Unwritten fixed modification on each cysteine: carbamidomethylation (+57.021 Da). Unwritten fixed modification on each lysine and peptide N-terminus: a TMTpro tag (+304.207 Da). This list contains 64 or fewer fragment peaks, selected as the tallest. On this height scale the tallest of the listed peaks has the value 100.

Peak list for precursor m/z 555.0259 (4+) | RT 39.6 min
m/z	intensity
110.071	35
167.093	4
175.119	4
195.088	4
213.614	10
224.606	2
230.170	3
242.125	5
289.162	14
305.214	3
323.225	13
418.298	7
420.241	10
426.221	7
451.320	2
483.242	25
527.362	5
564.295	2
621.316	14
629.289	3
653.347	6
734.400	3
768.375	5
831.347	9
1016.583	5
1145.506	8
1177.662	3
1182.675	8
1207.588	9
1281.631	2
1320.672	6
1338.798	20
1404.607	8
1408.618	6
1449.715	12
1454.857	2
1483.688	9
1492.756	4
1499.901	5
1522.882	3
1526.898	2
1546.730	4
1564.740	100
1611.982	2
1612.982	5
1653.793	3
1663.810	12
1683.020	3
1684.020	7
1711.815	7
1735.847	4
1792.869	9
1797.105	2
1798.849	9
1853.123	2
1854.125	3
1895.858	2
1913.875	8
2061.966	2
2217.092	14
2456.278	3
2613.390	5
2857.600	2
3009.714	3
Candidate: DSGGISDRDLEDVAGHGGR (confidence 0.99)
Mods: only the fixed ones
Formula: C83[13C]7H146N28[15N]2O35
Precursor mass error: +0.1 ppm
Intensity explained: 62%
Cleavages seen: 14 of 18
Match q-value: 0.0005
Protein: Cd99 protein (Cd99, B4F7A5)
Protein's organism: Rattus norvegicus
Precursor neutral mass: 2216.074 Da
Order not shown by the fragments: S2-G3, S6-D7, R8-D9
Annotation:
110.071	35	imm. H
167.093	4	internal GH-CO
175.119	4	y(1)+
195.088	4	internal GH
213.614	10	y(4)++
224.606	2	?
230.170	3	?
242.125	5	y(5)++
289.162	14	y(3)+
305.214	3	tag ion
323.225	13	?
418.298	7	?
420.241	10	b(1)+
426.221	7	y(4)+
451.320	2	?
483.242	25	y(5)+
527.362	5	?
564.295	2	b(3)+
621.316	14	b(4)+
629.289	3	?
653.347	6	y(7)+
734.400	3	b(5)+
768.375	5	y(8)+
831.347	9	?
1016.583	5	?
1145.506	8	?
1177.662	3	?
1182.675	8	?
1207.588	9	b(9)+
1281.631	2	y(12)+
1320.672	6	b(10)+
1338.798	20	?
1404.607	8	?
1408.618	6	?
1449.715	12	b(11)+
1454.857	2	?
1483.688	9	y(14)+
1492.756	4	?
1499.901	5	?
1522.882	3	?
1526.898	2	?
1546.730	4	b(12)-H2O+
1564.740	100	b(12)+
1611.982	2	?
1612.982	5	?
1653.793	3	y(16)+
1663.810	12	b(13)+
1683.020	3	?
1684.020	7	?
1711.815	7	?
1735.847	4	?
1792.869	9	?
1797.105	2	?
1798.849	9	?
1853.123	2	?
1854.125	3	?
1895.858	2	?
1913.875	8	?
2061.966	2	?
2217.092	14	p+
2456.278	3	?
2613.390	5	?
2857.600	2	?
3009.714	3	?

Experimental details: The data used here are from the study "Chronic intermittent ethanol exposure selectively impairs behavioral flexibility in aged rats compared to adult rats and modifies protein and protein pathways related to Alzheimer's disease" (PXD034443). The sample was obtained from Rattus norvegicus. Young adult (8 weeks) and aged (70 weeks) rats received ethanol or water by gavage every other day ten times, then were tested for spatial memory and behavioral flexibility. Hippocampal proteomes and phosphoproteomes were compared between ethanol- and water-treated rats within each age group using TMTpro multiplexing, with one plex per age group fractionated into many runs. The peptides come from proteins digested with trypsin. Data were collected on Q Exactive HF.